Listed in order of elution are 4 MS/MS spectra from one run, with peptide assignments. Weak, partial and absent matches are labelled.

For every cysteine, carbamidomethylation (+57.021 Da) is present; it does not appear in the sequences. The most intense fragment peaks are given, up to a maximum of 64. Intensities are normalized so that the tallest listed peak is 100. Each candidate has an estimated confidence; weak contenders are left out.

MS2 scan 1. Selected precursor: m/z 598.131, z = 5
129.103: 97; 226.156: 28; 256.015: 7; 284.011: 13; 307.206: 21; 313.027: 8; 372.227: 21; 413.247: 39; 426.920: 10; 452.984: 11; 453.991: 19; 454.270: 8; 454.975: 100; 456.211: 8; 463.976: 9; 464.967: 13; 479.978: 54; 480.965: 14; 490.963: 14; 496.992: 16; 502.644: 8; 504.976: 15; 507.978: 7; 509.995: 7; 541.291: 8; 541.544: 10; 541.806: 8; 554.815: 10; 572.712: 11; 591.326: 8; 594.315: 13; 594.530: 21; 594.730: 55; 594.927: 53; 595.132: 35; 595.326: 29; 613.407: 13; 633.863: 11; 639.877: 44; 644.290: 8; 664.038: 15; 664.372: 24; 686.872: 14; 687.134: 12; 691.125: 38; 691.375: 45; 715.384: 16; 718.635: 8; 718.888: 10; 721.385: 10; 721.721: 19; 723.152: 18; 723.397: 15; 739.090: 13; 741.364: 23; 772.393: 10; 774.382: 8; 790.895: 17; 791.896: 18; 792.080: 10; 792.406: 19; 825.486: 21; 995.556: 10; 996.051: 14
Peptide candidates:
- PKDDSTKPKPEEEVKPVKEPDIKPQK 90%
Backbone bonds with an ion: 11 of 25 | Protein match: BRO1 domain-containing protein BROX (BROX, Q5VW32) | Protein positions: 379-404
Fragment ions:
129.103: 97 y1-H2O; 226.156: 28 b2; 256.015: 7 ?; 284.011: 13 ?; 307.206: 21 y5(2+); 313.027: 8 ?; 372.227: 21 y3; 413.247: 39 y7(2+); 426.920: 10 y11(3+); 452.984: 11 ?; 453.991: 19 ?; 454.270: 8 int. EVKP; 454.975: 100 ?; 456.211: 8 b4; 463.976: 9 ?; 464.967: 13 ?; 479.978: 54 ?; 480.965: 14 ?; 490.963: 14 ?; 496.992: 16 ?; 502.644: 8 y13(3+); 504.976: 15 ?; 507.978: 7 ?; 509.995: 7 ?; 541.291: 8 ?; 541.544: 10 ?; 541.806: 8 ?; 554.815: 10 ?; 572.712: 11 ?; 591.326: 8 ?; 594.315: 13 ?; 594.530: 21 precursor-H2O(5+); 594.730: 55 precursor-NH3(5+); 594.927: 53 precursor-NH3(5+) iso1; 595.132: 35 precursor-NH3(5+) iso2; 595.326: 29 ?; 613.407: 13 y5; 633.863: 11 ?; 639.877: 44 y11(2+); 644.290: 8 b6; 664.038: 15 y17(3+); 664.372: 24 y17(3+) iso1; 686.872: 14 ?; 687.134: 12 ?; 691.125: 38 ?; 691.375: 45 ?; 715.384: 16 ?; 718.635: 8 ?; 718.888: 10 ?; 721.385: 10 b19(3+); 721.721: 19 b19(3+) iso1; 723.152: 18 ?; 723.397: 15 ?; 739.090: 13 y19(3+); 741.364: 23 b13(2+); 772.393: 10 b7; 774.382: 8 ?; 790.895: 17 b14(2+); 791.896: 18 ?; 792.080: 10 b21(3+); 792.406: 19 ?; 825.486: 21 y7; 995.556: 10 y17(2+); 996.051: 14 y17(2+) iso1

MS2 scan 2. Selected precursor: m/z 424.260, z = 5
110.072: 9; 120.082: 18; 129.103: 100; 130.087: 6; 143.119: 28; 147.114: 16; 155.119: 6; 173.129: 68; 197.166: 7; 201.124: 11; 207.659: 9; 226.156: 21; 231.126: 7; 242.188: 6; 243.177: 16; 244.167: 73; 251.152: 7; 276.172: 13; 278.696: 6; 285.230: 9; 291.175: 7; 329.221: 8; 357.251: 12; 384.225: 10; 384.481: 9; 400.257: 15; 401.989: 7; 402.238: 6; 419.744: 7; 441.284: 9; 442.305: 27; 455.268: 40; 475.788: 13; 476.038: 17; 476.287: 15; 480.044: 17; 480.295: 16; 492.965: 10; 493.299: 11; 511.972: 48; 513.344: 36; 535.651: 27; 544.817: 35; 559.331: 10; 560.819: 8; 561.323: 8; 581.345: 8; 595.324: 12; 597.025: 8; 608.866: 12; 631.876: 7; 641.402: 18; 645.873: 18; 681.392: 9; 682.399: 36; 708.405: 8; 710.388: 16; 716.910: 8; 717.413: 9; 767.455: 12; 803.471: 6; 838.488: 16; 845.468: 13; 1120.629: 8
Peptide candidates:
- SLKIAAGIFKHLKESHLPK 99%
Backbone bonds with an ion: 16 of 18 | Protein match: BRO1 domain-containing protein BROX (BROX, Q5VW32) | Protein positions: 146-164
Fragment ions:
110.072: 9 imm H; 120.082: 18 imm F; 129.103: 100 y1-H2O; 130.087: 6 y1-NH3; 143.119: 28 ?; 147.114: 16 y1; 155.119: 6 ?; 173.129: 68 a2; 197.166: 7 ?; 201.124: 11 b2; 207.659: 9 ?; 226.156: 21 y2-H2O; 231.126: 7 ?; 242.188: 6 int. LK; 243.177: 16 ?; 244.167: 73 y2; 251.152: 7 int. HL; 276.172: 13 int. FK; 278.696: 6 ?; 285.230: 9 ?; 291.175: 7 y5(2+); 329.221: 8 b3; 357.251: 12 y3; 384.225: 10 ?; 384.481: 9 ?; 400.257: 15 ?; 401.989: 7 ?; 402.238: 6 ?; 419.744: 7 y7(2+); 441.284: 9 ?; 442.305: 27 b4; 455.268: 40 y11(3+); 475.788: 13 ?; 476.038: 17 ?; 476.287: 15 y8(2+); 480.044: 17 ?; 480.295: 16 ?; 492.965: 10 y12(3+); 493.299: 11 y12(3+) iso1; 511.972: 48 y13(3+); 513.344: 36 b5; 535.651: 27 y14(3+); 544.817: 35 y9(2+); 559.331: 10 y15(3+); 560.819: 8 ?; 561.323: 8 ?; 581.345: 8 y5; 595.324: 12 ?; 597.025: 8 y16(3+); 608.866: 12 y10(2+); 631.876: 7 ?; 641.402: 18 b7; 645.873: 18 ?; 681.392: 9 ?; 682.399: 36 y11(2+); 708.405: 8 ?; 710.388: 16 y6; 716.910: 8 ?; 717.413: 9 ?; 767.455: 12 y13(2+); 803.471: 6 ?; 838.488: 16 y7; 845.468: 13 ?; 1120.629: 8 ?

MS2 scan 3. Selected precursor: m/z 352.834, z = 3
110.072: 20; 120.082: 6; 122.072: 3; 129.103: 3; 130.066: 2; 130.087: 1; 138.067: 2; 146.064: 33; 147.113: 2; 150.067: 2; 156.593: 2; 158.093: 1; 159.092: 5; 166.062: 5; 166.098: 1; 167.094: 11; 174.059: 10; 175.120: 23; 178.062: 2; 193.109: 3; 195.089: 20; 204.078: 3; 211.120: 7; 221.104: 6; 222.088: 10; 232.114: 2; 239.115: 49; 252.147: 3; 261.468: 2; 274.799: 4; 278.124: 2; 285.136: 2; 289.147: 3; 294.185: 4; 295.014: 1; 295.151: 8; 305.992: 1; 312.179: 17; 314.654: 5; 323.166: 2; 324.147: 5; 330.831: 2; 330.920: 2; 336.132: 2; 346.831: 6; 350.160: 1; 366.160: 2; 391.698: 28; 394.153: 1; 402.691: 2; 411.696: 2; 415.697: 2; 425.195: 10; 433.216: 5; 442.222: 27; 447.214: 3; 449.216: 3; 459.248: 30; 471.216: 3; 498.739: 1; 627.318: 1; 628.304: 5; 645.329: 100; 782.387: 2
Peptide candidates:
- [Acetyl]-MTHWFHR 99%
Backbone bonds with an ion: 6 of 6 | Protein match: BRO1 domain-containing protein BROX (BROX, Q5VW32) | Protein positions: 1-7
Fragment ions:
110.072: 20 imm H; 120.082: 6 imm F; 122.072: 3 ?; 129.103: 3 ?; 130.066: 2 ?; 130.087: 1 ?; 138.067: 2 ?; 146.064: 33 a1; 147.113: 2 ?; 150.067: 2 ?; 156.593: 2 y2(2+); 158.093: 1 y1-NH3; 159.092: 5 imm W; 166.062: 5 ?; 166.098: 1 ?; 167.094: 11 ?; 174.059: 10 b1; 175.120: 23 y1; 178.062: 2 ?; 193.109: 3 ?; 195.089: 20 ?; 204.078: 3 ?; 211.120: 7 int. TH-CO; 221.104: 6 int. TH-H2O; 222.088: 10 ?; 232.114: 2 ?; 239.115: 49 int. TH; 252.147: 3 ?; 261.468: 2 y5(3+); 274.799: 4 ?; 278.124: 2 ?; 285.136: 2 int. FH; 289.147: 3 ?; 294.185: 4 ?; 295.014: 1 ?; 295.151: 8 y2-NH3; 305.992: 1 ?; 312.179: 17 y2; 314.654: 5 y4-NH3(2+); 323.166: 2 y4(2+); 324.147: 5 int. HW; 330.831: 2 ?; 330.920: 2 ?; 336.132: 2 ?; 346.831: 6 precursor-H2O(3+); 350.160: 1 ?; 366.160: 2 ?; 391.698: 28 y5(2+); 394.153: 1 b3-H2O; 402.691: 2 ?; 411.696: 2 ?; 415.697: 2 ?; 425.195: 10 int. THW; 433.216: 5 y6-H2O(2+); 442.222: 27 y6(2+); 447.214: 3 ?; 449.216: 3 ?; 459.248: 30 y3; 471.216: 3 int. HWF; 498.739: 1 ?; 627.318: 1 y4-H2O; 628.304: 5 y4-NH3; 645.329: 100 y4; 782.387: 2 y5

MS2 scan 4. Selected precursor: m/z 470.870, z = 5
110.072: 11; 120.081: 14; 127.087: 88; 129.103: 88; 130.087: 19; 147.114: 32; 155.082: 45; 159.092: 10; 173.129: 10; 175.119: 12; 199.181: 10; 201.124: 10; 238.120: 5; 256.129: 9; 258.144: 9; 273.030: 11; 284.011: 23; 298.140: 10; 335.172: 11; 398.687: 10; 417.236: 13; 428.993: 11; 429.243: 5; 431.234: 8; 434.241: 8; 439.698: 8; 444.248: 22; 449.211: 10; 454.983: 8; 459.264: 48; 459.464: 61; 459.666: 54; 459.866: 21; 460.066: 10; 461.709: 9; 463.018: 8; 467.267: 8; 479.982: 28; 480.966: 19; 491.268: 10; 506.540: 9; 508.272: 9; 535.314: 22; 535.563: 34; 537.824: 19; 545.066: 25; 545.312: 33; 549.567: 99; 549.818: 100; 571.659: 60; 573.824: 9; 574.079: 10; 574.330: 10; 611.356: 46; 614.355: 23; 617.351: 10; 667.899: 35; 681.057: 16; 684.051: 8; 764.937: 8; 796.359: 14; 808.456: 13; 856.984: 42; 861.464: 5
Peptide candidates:
- GPGPTVKPSGHLFFRKLGN[Deamidated]LVK 45%
- GPGPTVKPSGHLFFRKLGNLVK as its M+1 isotope 15%
Fragment ions (best match):
110.072: 11 imm H; 120.081: 14 imm F; 127.087: 88 a2; 129.103: 88 y1-H2O; 130.087: 19 y1-NH3; 147.114: 32 y1; 155.082: 45 b2; 159.092: 10 ?; 173.129: 10 ?; 175.119: 12 ?; 199.181: 10 ?; 201.124: 10 ?; 238.120: 5 ?; 256.129: 9 ?; 258.144: 9 ?; 273.030: 11 ?; 284.011: 23 ?; 298.140: 10 ?; 335.172: 11 ?; 398.687: 10 ?; 417.236: 13 ?; 428.993: 11 ?; 429.243: 5 ?; 431.234: 8 b10-NH3(2+); 434.241: 8 ?; 439.698: 8 ?; 444.248: 22 ?; 449.211: 10 ?; 454.983: 8 ?; 459.264: 48 ?; 459.464: 61 ?; 459.666: 54 ?; 459.866: 21 ?; 460.066: 10 ?; 461.709: 9 ?; 463.018: 8 ?; 467.267: 8 precursor-H2O(5+); 479.982: 28 ?; 480.966: 19 ?; 491.268: 10 b6-H2O; 506.540: 9 ?; 508.272: 9 b11(2+); 535.314: 22 ?; 535.563: 34 ?; 537.824: 19 ?; 545.066: 25 ?; 545.312: 33 ?; 549.567: 99 ?; 549.818: 100 ?; 571.659: 60 ?; 573.824: 9 ?; 574.079: 10 ?; 574.330: 10 ?; 611.356: 46 ?; 614.355: 23 ?; 617.351: 10 ?; 667.899: 35 ?; 681.057: 16 ?; 684.051: 8 ?; 764.937: 8 ?; 796.359: 14 ?; 808.456: 13 ?; 856.984: 42 ?; 861.464: 5 b10-NH3

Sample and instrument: Sample source (organism): Homo sapiens. Proteins were cut into peptides with trypsin. The fragments were produced by HCD.